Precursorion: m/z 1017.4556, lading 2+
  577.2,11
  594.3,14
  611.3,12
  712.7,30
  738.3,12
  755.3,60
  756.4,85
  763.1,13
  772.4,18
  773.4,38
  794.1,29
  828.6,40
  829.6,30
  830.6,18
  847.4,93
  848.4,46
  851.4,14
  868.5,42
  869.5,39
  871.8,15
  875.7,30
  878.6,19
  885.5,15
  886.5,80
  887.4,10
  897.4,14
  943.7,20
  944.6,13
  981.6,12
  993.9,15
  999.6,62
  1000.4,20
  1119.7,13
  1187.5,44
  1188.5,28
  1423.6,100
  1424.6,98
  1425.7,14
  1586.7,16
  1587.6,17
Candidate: NGIYYPGGSYDPRNNSPY 90%
Modifications: none | Calculated mass: 2032.8915 Da | Error: +2.5 ppm | Matched intensity: 43% | Bonds covered: 5 of 17 | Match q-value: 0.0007 | Protein match: Fibrinogen alpha chain (FGA, P02671) | Residues: 818-835 | Species: Homo sapiens | Residues whose order the peaks leave open: N1-I3, P6-D11, P12-S16, P17-Y18
Annotated peaks: 577.2 is y5-NH3+; 594.3 is y5+ or b5-NH3+; 611.3 is b5+; 794.1 is y14++; 847.4 is y7+; 848.4 is y7+ M+1; 875.7 is y15++; 878.6 is b16++; 1187.5 is b11+; 1188.5 is b11+ M+1; 1423.6 is y13+; 1424.6 is y13+ M+1; 1586.7 is y14+; 1587.6 is y14+ M+1

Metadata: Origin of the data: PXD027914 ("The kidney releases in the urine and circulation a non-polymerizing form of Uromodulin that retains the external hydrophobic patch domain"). Sample: Homo sapiens. The sample: method: Orbitrap Fusion Lumos, chymotrypsin digest, CID. The peptides result from digestion with chymotrypsin. The technique used to fragment the peptides was CID. Low-resolution MS/MS; allow 0.5 m/z on fragment masses.